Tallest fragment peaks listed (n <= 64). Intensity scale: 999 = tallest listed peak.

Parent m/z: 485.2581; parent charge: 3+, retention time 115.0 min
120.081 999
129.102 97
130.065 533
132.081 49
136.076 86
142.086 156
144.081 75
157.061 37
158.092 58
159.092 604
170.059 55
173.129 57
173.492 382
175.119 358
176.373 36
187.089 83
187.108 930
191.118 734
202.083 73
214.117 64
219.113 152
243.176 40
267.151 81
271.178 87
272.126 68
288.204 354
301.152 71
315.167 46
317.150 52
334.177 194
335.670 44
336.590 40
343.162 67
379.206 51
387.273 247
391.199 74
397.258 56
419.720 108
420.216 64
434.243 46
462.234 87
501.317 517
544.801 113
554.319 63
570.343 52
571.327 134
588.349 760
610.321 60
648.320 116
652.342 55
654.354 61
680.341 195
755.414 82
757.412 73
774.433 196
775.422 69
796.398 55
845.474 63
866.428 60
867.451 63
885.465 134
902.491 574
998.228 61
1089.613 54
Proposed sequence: AFFK[Carboxymethyl]GAWSNVLR
Estimated probability: 0.75
Competing matches: another sequence or form - 0.25
Neutral mass: 1452.752 Da
Fragment annotation: y1 at 175.119, y2 at 288.204, y3 at 387.273, y4 at 501.317, y5 at 588.349, y6 at 774.433, y7 at 845.474, y8 at 902.491, y9++ at 544.801, b2 at 219.113, b6 at 680.341, b7 at 866.428, y1-NH3 at 158.092, y2-NH3 at 271.178, y5-H2O at 570.343, y5-NH3 at 571.327, y6-NH3 at 757.412, y6-NH3++ at 379.206, y8-NH3 at 885.465, a2 at 191.118, internal-SN at 202.083, internal-SNV at 301.152, internal-K[Carboxymethyl]GA at 315.167, internal-FK[Carboxymethyl] at 334.177, internal-FK[Carboxymethyl]G at 391.199, internal-FK[Carboxymethyl]GA at 462.234, imm F at 120.081, imm W at 159.092

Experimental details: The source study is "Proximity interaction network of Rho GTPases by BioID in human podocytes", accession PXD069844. Sampled organism(s): Homo sapiens. BioID proximity labelling in immortalized human podocytes with BirA-tagged RhoA, Rac1 and Cdc42 baits. Baits cover wild-type, nucleotide-free and constitutively active forms to map interactors of each nucleotide state. The sample: material: immortalized podocytes, streptavidin pulldown; treatment: BioID bait Rac1; genotype: nucleotide-free mutant. Digest: trypsin. MS used: Orbitrap Fusion.